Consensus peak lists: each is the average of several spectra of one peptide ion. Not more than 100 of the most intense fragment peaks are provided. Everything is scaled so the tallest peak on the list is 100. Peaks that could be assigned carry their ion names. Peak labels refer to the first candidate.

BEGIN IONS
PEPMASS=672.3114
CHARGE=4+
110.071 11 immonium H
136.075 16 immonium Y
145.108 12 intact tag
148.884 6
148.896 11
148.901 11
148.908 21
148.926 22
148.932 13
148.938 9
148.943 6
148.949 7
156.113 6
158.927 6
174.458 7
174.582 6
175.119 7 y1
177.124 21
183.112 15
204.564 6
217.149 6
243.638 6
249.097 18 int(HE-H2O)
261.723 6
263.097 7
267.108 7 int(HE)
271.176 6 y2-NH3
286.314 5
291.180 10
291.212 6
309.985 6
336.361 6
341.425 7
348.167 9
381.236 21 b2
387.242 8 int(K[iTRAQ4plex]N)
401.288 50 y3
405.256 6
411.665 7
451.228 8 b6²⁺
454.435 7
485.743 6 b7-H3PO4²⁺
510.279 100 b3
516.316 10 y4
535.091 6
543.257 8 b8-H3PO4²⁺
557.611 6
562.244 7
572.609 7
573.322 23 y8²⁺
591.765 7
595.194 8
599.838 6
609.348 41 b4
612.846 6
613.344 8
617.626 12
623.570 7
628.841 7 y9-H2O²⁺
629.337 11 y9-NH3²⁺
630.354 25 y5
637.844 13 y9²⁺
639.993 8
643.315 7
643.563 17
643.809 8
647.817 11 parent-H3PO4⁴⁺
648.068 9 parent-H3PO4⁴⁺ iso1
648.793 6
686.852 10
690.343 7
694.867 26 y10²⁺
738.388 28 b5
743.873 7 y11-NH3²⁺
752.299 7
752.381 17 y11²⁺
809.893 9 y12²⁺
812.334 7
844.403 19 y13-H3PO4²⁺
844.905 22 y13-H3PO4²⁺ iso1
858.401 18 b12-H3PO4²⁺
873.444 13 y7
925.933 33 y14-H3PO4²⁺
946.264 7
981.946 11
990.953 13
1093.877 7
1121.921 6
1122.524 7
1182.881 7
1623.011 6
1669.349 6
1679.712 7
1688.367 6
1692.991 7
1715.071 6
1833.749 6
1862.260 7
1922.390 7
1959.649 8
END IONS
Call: [iTRAQ4plex]-VHEVEYS[Phospho]DDNEK[iTRAQ4plex]NENDIIR
Probability correct: 0.99
Mods: an iTRAQ 4-plex tag on the N-terminus, phosphorylation on S7 and an iTRAQ 4-plex tag on K12
Molecular formula: C104[13C]6H173N30[15N]2O44P
Monoisotopic mass: 2685.2163 Da
Stretches of unproven order: V1-H2, N13-E14

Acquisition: The specimen is from Plasmodium falciparum. The spectra were recorded with HCD fragmentation.